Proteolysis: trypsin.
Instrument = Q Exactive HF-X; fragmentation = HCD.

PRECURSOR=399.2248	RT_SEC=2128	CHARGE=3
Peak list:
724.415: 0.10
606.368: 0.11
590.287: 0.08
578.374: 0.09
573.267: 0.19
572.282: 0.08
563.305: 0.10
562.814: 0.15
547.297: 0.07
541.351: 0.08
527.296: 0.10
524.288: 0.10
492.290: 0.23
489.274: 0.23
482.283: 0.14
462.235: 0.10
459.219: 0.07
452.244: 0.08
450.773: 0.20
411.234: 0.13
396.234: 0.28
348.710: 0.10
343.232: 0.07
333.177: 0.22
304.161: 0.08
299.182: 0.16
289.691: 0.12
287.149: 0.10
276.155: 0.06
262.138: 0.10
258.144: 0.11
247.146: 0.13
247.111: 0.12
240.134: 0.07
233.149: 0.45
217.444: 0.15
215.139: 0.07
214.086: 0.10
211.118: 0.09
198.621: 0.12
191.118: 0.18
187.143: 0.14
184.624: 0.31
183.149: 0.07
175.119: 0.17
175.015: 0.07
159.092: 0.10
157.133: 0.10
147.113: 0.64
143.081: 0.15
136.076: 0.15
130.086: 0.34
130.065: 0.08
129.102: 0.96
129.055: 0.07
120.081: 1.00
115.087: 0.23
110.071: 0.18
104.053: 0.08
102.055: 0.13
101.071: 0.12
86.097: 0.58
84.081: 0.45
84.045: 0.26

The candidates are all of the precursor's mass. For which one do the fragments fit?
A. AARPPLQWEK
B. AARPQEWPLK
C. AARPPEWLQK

Select A (AARPPLQWEK). Matched b and y ions: 12 for A, 8 for B and 8 for C.

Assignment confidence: confident, 99%
Ions assigned:
84.045,imm. E-H2O
84.081,imm. K-NH3
86.097,imm. L/I
101.071,imm. Q
102.055,imm. E
115.087,a2
129.102,y1-H2O
130.086,y1-NH3
143.081,b2
147.113,y1
159.092,imm. W
198.621,b4^2
247.146,b5^2
258.144,y2-H2O
276.155,y2
299.182,b3
396.234,b4
452.244,b8-NH3^2
462.235,y3
527.296,y8^2
562.814,y9^2
572.282,y4-H2O
573.267,y4-NH3
578.374,a6
590.287,y4
606.368,b6